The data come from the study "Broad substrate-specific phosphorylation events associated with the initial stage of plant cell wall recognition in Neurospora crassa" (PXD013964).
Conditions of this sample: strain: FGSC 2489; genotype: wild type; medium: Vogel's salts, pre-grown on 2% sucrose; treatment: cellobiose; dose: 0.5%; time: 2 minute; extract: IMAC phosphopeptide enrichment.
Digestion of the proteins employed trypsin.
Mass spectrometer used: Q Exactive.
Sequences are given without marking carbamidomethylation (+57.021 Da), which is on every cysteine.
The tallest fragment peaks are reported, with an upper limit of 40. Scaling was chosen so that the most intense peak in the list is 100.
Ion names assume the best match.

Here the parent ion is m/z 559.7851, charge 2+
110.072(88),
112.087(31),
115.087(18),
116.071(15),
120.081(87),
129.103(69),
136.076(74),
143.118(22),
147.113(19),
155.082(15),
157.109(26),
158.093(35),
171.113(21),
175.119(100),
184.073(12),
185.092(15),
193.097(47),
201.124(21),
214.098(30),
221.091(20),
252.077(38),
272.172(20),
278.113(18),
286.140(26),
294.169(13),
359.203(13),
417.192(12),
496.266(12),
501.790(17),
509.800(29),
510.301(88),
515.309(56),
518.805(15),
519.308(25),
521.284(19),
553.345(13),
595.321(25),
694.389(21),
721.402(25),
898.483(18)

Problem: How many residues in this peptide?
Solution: Number of residues: 10.

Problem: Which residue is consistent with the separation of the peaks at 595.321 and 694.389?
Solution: That is a gap of 99.068, so it matches valine (V) (residue mass 99.068).

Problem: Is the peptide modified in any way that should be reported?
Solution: No.

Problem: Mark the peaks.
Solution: y1 at 175.119 | y5 at 595.321 | y6 at 694.389 | y8 at 898.483 | b2 at 221.091 | b3 at 278.113 | y1-H2O at 157.109 | y1-NH3 at 158.093 | a2 at 193.097 | imm(R-NH3) at 112.087 | imm(F) at 120.081 | imm(Y) at 136.076

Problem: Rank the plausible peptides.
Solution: GYGFVTFATR (99%)

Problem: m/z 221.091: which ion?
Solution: The peak at m/z 221.091 comes from b2, that is, the first 2 residues (GY), charge 1+.

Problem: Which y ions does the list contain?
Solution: y1, y5, y6 and y8.

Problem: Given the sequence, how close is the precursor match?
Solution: Since the calculated m/z is 559.7851, the error works out to 0.0 ppm.